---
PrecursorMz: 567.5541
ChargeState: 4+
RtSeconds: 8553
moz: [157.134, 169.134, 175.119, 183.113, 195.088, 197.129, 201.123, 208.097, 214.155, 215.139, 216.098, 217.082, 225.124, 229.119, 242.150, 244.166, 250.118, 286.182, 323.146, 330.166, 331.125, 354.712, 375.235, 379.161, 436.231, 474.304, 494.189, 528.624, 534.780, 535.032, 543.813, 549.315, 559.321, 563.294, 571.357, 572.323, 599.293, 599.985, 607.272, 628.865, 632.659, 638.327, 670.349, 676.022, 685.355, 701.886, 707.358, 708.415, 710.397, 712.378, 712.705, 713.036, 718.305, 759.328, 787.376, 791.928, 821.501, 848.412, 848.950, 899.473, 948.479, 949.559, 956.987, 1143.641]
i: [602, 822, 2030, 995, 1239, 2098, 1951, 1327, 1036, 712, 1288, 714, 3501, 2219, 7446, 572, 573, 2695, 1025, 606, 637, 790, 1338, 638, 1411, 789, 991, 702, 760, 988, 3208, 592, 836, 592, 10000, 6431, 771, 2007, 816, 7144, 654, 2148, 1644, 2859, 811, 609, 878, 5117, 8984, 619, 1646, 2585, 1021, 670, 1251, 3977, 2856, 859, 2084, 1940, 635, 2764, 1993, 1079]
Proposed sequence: LQLDTNYYLGHQIHPVVTR, probability 99%
Chemical formula: C103H159N29O29
Calculated mass: 2266.1859 Da
Mass error: +0.6 ppm
Backbone bonds with an ion: 16 of 18
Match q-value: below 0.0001
From protein: DNA polymerase alpha catalytic subunit (PolA1, P26019)
Position in protein: 1216-1234
Observed mass: 2266.187 Da
Fragment ions: 175.12 y(1) | 375.24 y(3) | 474.30 y(4) | 571.36 y(5) | 286.18 y(5)²⁺ | 708.42 y(6) | 354.71 y(6)²⁺ | 821.50 y(7) | 949.56 y(8) | 543.81 y(9)²⁺ | 1143.64 y(10) | 572.32 y(10)²⁺ | 628.87 y(11)²⁺ | 710.40 y(12)²⁺ | 791.93 y(13)²⁺ | 848.95 y(14)²⁺ | 899.47 y(15)²⁺ | 599.99 y(15)³⁺ | 956.99 y(16)²⁺ | 638.33 y(16)³⁺ | 676.02 y(17)³⁺ | 242.15 b(2) | 685.36 b(6) | 848.41 b(7) | 701.89 y(12)-NH3²⁺ | 948.48 y(16)-NH3²⁺ | 225.12 b(2)-NH3 | 214.16 a(2) | 563.29 p-NH3⁴⁺ | 169.13 PV-CO internal | 183.11 VT-H2O internal | 195.09 GH internal | 197.13 PV internal | 201.12 VT internal | 216.10 TN internal | 217.08 DT internal | 229.12 LD internal | 323.15 GHQ internal | 330.17 LDT internal | 331.13 DTN internal | 379.16 TNY internal | 436.23 LGHQ internal | 494.19 DTNY internal

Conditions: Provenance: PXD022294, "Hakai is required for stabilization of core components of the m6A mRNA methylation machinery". organism=Drosophila melanogaster. Sample details: strain: S2R+; material: cells; genotype: control knockdown (lacZ dsRNA). Peptides were generated by digestion with trypsin. The measurements used Q Exactive Plus as the mass spectrometer and HCD for fragmentation.